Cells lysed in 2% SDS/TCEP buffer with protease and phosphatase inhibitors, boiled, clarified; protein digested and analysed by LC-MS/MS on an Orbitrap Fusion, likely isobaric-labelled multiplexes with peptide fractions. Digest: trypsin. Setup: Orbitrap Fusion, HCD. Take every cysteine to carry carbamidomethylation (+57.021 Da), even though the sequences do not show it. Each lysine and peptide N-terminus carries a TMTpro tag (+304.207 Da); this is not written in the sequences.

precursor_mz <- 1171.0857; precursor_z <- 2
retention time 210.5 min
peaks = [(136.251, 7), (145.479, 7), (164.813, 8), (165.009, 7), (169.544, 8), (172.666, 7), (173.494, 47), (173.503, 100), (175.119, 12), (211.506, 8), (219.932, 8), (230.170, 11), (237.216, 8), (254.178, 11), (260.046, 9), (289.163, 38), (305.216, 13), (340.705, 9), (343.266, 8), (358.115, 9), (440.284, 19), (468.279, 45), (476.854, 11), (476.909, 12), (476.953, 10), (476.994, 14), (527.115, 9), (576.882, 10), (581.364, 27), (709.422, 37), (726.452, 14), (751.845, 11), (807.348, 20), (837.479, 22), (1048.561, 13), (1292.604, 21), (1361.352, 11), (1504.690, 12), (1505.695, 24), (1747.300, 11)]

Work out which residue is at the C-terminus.
R, arginine.

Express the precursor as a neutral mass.
Evaluating 2 × (m/z − 1.00728) gives 2340.157 Da.

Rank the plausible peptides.
YLQQPDCLLVGTNMDNR (confidence 0.99)

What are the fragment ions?
468.279 (b_1); 289.163 (y_2); 709.422 (b_3); 581.364 (b_2); 837.479 (b_4); 1292.604 (y_11); 807.348 (y_7); 440.284 (a_1); 305.216 (tag ion); 1504.690 (y_13); 175.119 (y_1)